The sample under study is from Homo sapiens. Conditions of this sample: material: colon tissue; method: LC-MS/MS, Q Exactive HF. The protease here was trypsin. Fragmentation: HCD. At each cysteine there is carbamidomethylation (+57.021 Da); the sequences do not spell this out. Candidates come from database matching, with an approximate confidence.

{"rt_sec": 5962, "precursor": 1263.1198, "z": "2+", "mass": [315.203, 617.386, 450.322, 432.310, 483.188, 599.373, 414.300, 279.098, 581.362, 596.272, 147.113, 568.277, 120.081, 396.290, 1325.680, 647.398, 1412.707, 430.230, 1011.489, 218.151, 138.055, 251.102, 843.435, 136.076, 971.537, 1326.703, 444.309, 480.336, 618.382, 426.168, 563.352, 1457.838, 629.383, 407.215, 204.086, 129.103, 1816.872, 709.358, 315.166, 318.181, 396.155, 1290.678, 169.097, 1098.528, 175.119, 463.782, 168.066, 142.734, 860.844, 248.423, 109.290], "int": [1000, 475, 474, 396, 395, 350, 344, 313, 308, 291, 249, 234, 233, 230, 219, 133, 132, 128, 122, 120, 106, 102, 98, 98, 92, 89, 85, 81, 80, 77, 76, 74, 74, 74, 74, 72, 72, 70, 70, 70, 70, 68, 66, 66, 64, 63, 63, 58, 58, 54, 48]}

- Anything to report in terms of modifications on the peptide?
  The answer is no.

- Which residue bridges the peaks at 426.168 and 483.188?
  The spacing comes out at 57.020. That corresponds to glycine (G), residue mass 57.021.

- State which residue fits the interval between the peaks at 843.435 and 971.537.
  Subtraction gives 128.102, which matches the residue mass of lysine (K) (128.095).

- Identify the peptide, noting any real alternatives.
    DYFGLLFQESPEQKNWLDPAK (near certain, 99%)

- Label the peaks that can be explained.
  y1 147.113, y2 218.151, y3 315.203, y4 430.230, y7 843.435, y8 971.537, y11 1325.680, y12 1412.707, y15 1816.872, b2 279.098, b3 426.168, b4 483.188, b5 596.272, b6 709.358, y1-H2O 129.103, a2 251.102, a5 568.277, PA internal 169.097, FGL internal 318.181, imm(F) 120.081, imm(Y) 136.076

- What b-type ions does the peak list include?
  b2, b3, b4, b5 and b6.